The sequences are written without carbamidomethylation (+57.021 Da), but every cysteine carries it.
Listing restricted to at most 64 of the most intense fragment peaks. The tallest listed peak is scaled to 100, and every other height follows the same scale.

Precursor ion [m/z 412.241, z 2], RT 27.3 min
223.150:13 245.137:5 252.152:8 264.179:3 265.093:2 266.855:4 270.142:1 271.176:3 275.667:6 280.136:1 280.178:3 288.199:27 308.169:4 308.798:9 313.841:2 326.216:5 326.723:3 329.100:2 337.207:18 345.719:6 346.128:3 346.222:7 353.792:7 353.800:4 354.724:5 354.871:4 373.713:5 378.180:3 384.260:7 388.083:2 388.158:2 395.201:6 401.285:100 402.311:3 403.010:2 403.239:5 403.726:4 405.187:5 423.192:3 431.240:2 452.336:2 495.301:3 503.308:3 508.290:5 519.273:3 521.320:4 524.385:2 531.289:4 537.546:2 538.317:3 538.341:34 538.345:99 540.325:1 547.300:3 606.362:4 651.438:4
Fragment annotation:
- 288.199: y(2)
- 401.285: y(3)
- 538.345: y(4)
- 651.438: y(5)
- 326.216: y(5)²⁺
- 354.724: y(6)²⁺
- 423.192: b(4)
- 271.176: y(2)-NH3
- 384.260: y(3)-NH3
- 521.320: y(4)-NH3
- 346.222: y(6)-NH3²⁺
- 405.187: b(4)-H2O
- 395.201: a(4)
- 403.239: p-H2O²⁺
- 403.726: p-NH3²⁺
- 308.169: internal-GLH
Best match: DGLHLLR
Reliability: near certain
Modified residues: none
Bonds covered: 5 of 6
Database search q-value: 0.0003
Taxon: Caulobacter vibrioides
Neutral mass: 822.467 Da

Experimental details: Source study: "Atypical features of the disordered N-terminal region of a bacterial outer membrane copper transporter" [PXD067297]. Sample organism: Caulobacter vibrioides NA1000. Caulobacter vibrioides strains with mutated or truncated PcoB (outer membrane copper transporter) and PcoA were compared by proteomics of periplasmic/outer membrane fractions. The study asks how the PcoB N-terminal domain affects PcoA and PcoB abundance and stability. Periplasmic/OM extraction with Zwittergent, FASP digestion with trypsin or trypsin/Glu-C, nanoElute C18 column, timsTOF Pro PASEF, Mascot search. Sample details: strain: NA1000; medium: PYE. Digestion protease: trypsin. MS used: timsTOF Pro.